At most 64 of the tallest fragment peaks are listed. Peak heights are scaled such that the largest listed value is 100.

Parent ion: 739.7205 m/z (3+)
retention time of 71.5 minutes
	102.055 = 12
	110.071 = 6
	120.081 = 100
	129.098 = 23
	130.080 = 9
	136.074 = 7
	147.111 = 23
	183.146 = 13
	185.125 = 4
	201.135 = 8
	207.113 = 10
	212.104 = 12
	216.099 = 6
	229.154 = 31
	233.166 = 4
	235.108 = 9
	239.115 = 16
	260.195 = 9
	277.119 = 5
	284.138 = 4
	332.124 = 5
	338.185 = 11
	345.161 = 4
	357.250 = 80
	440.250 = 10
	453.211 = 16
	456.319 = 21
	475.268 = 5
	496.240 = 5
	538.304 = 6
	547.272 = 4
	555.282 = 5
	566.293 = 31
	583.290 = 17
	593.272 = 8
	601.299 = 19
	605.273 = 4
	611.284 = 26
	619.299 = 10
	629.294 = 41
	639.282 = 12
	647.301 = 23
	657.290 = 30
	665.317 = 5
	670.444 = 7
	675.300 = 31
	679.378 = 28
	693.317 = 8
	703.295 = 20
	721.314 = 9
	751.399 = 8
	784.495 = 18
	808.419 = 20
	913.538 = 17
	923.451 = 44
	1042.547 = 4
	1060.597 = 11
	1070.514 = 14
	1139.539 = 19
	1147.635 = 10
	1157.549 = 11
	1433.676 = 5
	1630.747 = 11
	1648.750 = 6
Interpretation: THVDILEDFSFENTIVPLK
Confidence: 99%
Mods: none; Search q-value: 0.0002; Residues the ladder does not order: T1-H2
Fragment annotation:
| m/z | ion |
|---|---|
| 102.055 | E immonium |
| 110.071 | H immonium |
| 120.081 | F immonium |
| 147.111 | y1 |
| 207.113 | internal-FS-CO |
| 216.099 | internal-NT |
| 235.108 | internal-FS |
| 239.115 | b2 |
| 260.195 | y2 |
| 277.119 | internal-FE |
| 338.185 | b3 |
| 357.250 | y3 |
| 453.211 | b4 |
| 456.319 | y4 |
| 566.293 | b5 |
| 670.444 | y6 |
| 679.378 | b6 |
| 784.495 | y7 |
| 808.419 | b7 |
| 913.538 | y8 |
| 923.451 | b8 |
| 1060.597 | y9 |
| 1070.514 | b9 |
| 1139.539 | b10-H2O |
| 1147.635 | y10 |
| 1157.549 | b10 |
| 1433.676 | b12 |
| 1630.747 | b14-H2O |
| 1648.750 | b14 |

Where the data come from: The proteins were cleaved with trypsin.